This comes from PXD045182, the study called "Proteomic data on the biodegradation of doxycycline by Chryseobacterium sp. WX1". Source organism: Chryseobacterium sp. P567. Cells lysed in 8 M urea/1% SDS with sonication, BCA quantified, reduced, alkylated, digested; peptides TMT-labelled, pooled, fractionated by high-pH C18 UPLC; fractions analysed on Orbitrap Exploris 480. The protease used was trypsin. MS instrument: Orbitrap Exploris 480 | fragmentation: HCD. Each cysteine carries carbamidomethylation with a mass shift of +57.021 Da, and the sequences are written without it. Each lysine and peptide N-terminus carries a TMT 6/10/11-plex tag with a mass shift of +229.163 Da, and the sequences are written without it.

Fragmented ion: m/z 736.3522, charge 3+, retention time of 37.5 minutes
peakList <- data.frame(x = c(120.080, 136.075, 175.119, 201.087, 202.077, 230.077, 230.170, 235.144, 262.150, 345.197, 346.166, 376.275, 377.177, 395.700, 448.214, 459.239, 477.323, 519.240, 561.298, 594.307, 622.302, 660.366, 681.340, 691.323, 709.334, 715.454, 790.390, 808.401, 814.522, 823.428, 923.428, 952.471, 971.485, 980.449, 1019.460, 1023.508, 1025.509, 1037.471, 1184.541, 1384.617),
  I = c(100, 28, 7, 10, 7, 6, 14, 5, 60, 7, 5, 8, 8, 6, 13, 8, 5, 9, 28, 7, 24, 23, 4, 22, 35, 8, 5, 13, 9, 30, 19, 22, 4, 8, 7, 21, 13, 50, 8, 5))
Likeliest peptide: N[Deamidated]GGYSVDGGFAEYVIADSR (0.99)
Elemental formula: C94[13C]4H144N23[15N]O34 | Bond coverage: 17 of 18 | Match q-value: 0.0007 | Order not fixed by the main ion series: none
Marked peaks: [(120.08, "immonium F"), (262.15, "y2"), (1037.47, "b9"), (709.33, "b5"), (823.43, "y7"), (136.08, "immonium Y"), (561.30, "y5"), (622.30, "b4"), (660.37, "y6"), (952.47, "y8"), (691.32, "b5-H2O"), (1023.51, "y9"), (923.43, "b7"), (230.17, "tag ion"), (808.40, "b6"), (448.21, "y4"), (201.09, "internal AE"), (377.18, "y3"), (1184.54, "b10"), (459.24, "b3"), (980.45, "b8"), (175.12, "y1"), (345.20, "b1"), (594.31, "a4"), (1019.46, "b9-H2O"), (230.08, "internal DGG"), (790.39, "b6-H2O"), (1384.62, "b12"), (681.34, "a5")]